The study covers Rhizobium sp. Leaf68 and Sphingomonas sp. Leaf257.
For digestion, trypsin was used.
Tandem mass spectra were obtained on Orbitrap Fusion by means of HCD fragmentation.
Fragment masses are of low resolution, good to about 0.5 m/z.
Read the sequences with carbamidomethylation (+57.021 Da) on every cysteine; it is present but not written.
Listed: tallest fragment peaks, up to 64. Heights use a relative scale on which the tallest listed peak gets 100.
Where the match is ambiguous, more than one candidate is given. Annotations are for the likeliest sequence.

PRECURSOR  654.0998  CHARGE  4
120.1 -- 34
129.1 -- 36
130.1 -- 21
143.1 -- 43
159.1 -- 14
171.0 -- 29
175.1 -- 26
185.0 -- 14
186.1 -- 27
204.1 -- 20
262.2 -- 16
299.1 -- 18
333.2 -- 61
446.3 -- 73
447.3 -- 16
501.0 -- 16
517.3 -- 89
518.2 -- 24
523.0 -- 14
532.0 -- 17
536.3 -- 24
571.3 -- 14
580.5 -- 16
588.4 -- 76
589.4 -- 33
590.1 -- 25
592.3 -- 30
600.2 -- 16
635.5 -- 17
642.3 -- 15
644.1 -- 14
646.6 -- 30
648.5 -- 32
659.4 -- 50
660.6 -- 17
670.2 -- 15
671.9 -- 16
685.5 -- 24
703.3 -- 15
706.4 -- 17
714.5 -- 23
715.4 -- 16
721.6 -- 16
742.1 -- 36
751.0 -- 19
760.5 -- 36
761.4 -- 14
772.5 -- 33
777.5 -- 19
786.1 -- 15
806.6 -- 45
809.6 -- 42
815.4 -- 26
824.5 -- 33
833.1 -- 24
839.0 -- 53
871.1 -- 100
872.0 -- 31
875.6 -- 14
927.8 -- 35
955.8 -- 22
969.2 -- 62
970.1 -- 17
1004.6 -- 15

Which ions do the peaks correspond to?
175.1 [y1+], 262.2 [y2+], 333.2 [y3+], 446.3 [y4+], 517.3 [y5+], 588.4 [y6+], 659.4 [y7+], 760.5 [y8+], 772.5 [y24+++], 815.4 [y25+++], 839.0 [y26+++], 171.0 [b2+], 299.1 [b3+], 635.5 [b7+], 706.4 [b8+], 685.5 [b15++], 742.1 [b16++], 806.6 [b17++], 871.1 [b18++], 927.8 [b19++], 571.3 [y6-NH3+], 642.3 [y7-NH3+], 969.2 [b20-H2O++], 1004.6 [b21-H2O++], 143.1 [a2+], 447.3 [y4+ isotope], 518.2 [y5+ isotope], 589.4 [y6+ isotope], 660.6 [y7+ isotope], 761.4 [y8+ isotope]

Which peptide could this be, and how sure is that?
VAQAGAHALAAEAAHLEELTAAALASR 99%

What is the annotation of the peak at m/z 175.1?
For m/z 175.1, the assignment is y1+: the last residue (R), charge 1+.

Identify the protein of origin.
DNA mismatch repair protein MutS (mutS, A0A7Y7QW10, Sphingomonas sanguinis), residues 505 to 531; the same sequence is also encoded elsewhere (other genes: 1).

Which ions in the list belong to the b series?
b2, b3, b7, b8, b15, b16, b17, b18 and b19.

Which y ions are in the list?
y1, y2, y3, y4, y5, y6, y7, y8, y24, y25 and y26.